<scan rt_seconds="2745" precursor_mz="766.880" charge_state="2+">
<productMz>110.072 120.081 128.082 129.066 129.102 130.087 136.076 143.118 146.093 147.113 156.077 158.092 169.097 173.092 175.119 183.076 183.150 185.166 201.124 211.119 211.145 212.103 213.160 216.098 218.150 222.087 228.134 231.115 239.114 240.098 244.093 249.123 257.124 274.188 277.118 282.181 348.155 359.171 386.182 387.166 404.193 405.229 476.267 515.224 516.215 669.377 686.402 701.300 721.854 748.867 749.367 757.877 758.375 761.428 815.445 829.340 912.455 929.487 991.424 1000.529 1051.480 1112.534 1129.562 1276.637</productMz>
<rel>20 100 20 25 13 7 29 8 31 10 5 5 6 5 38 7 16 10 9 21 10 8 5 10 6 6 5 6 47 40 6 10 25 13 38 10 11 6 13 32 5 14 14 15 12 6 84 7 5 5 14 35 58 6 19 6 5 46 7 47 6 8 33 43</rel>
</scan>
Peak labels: 175.119 = y_1 +R; 274.188 = y_2 +V; 405.229 = y_3 +M; 476.267 = y_4 +A; 686.402 = y_6 +PL; 815.445 = y_7 +E; 929.487 = y_8 +N; 1000.529 = y_9 +A; 1129.562 = y_10 +E; 1276.637 = y_11 +F; 257.124 = b_2 +QQ; 404.193 = b_3 +F; 158.092 = y_1-17; 669.377 = y_6-17; 912.455 = y_8-17; 1112.534 = y_10-17; 239.114 = b_2-18; 240.098 = b_2-17; 386.182 = b_3-18; 387.166 = b_3-17; 515.224 = b_4-18; 757.877 = precursor-18(2+); 183.150 = internal-PL-28; 211.145 = internal-PL; 216.098 = internal-NE-28; 231.115 = internal-MV; 244.093 = internal-NE; 249.123 = internal-FE-28; 277.118 = internal-FE; 282.181 = internal-PLA; 348.155 = internal-FEA; 120.081 = immonium F; 758.375 = precursor-18(2+) iso1
Leading candidate: QQFEANEPLAMVR - confident
Elemental formula: C66H105N19O21S
Calculated monoisotopic mass: 1531.7453 Da
Matched intensity: 72%
Bond coverage: 10 of 12
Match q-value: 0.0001
Precursor neutral mass: 1531.745 Da

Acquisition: Proteins were cut into peptides with trypsin. Fragmentation | HCD.